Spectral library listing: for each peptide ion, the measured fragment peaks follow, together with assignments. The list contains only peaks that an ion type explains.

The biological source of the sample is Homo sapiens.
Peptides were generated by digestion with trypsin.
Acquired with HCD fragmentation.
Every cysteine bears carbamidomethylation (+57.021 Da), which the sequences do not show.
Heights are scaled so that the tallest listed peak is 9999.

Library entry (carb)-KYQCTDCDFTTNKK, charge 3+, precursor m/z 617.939
129.102, 8734 (y1-H2O)
130.087, 1350 (y1-NH3)
133.043, 2486 (imm. C(cam))
136.076, 2297 (imm. Y)
147.113, 2391 (y1)
275.207, 1568 (y2)
276.065, 1124 (int DC)
292.128, 1783 (int YQ)
369.712, 1577 (y6++)
389.249, 1633 (y3)
446.205, 1532 (b3-NH3)
463.234, 997 (b3)
490.300, 4121 (y4)
507.240, 1258 (y8++)
591.347, 9999 (y5)
612.263, 3288 (parent-NH3+++)
695.293, 1446 (y11++)
721.395, 1525 (y6-NH3)
738.417, 5639 (y6)
822.312, 2727 (b6-NH3)
840.857, 1189 (y13++)
853.441, 4065 (y7)
1013.466, 2213 (y8)
1097.366, 4084 (b8-NH3)
1114.395, 1977 (b8)
1128.491, 1809 (y9)
1229.546, 1282 (y10)
Estimated probability: 99%

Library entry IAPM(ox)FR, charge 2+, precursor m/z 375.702
120.081, 143 (imm. F)
157.133, 4267 (a2)
158.092, 114 (y1-NH3)
175.118, 666 (y1)
185.128, 2189 (b2)
245.094, 430 (int PM(ox))
251.642, 3501 (y4-CH4SO++)
283.641, 8280 (y4++)
305.160, 205 (y2-NH3)
319.160, 552 (y5++)
322.187, 1183 (y2)
405.224, 1683 (y3-CH4SO)
469.222, 1916 (y3)
502.277, 9999 (y4-CH4SO)
566.275, 8212 (y4)
573.316, 1368 (y5-CH4SO)
637.313, 1904 (y5)
Estimated probability: 99%